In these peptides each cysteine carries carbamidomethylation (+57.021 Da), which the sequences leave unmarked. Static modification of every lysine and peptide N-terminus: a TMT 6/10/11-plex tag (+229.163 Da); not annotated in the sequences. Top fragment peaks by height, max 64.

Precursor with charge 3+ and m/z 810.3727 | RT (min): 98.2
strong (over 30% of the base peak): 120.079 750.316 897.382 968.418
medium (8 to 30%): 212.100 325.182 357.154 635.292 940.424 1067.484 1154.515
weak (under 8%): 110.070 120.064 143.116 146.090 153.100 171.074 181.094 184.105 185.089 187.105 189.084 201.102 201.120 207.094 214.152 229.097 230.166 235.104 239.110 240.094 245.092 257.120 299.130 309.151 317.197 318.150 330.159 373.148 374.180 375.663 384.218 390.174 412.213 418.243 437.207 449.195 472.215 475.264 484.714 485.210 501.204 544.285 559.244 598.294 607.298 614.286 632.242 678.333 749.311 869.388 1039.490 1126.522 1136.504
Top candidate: STGCDFAVSPNLM[+15.9949]PMQQIST (0.60) or STGCDFAVSPNLMPM[+15.9949]QQIST (0.40)
The fragments leave the site open.
Protein's organism: Mus musculus
Ions assigned for the leading candidate:
m/z 120.064: y1
m/z 120.079: imm F
m/z 184.105: int. PN-28
m/z 185.089: int. SP
m/z 187.105: int. VS
m/z 189.084: y2-18
m/z 201.102: int. PM-28
m/z 201.120: int. IS
m/z 207.094: y2
m/z 212.100: int. PN
m/z 229.097: int. PM
m/z 230.166: whole tag
m/z 245.092: int. M[+15.9949]P
m/z 257.120: int. QQ
m/z 299.130: int. SPN
m/z 317.197: b1
m/z 325.182: int. PNL
m/z 357.154: int. PMQ
m/z 412.213: int. SPNL
m/z 418.243: b2
m/z 472.215: int. PNLM[+15.9949]
m/z 475.264: b3
m/z 485.210: int. PMQQ
m/z 598.294: int. PMQQI
m/z 607.298: a4
m/z 635.292: b4
m/z 750.316: b5
m/z 869.388: a6
m/z 897.382: b6
m/z 940.424: a7
m/z 968.418: b7
m/z 1039.490: a8
m/z 1067.484: b8
m/z 1126.522: a9
m/z 1136.504: b9-18
m/z 1154.515: b9

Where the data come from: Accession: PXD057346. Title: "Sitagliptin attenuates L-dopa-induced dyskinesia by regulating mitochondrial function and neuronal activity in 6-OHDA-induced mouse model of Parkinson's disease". Sample species: Mus musculus. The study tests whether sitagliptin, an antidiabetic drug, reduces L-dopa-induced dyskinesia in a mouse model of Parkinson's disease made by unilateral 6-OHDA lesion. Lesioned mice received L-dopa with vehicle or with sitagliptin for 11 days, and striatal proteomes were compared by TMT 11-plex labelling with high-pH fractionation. Sample details: run type: fraction series; material: striatum; mixed conditions: vehicle + L-dopa and sitagliptin + L-dopa; fraction: fraction 01. Proteolysis: trypsin. Spectra were acquired by HCD fragmentation; the instrument was Orbitrap Exploris 240.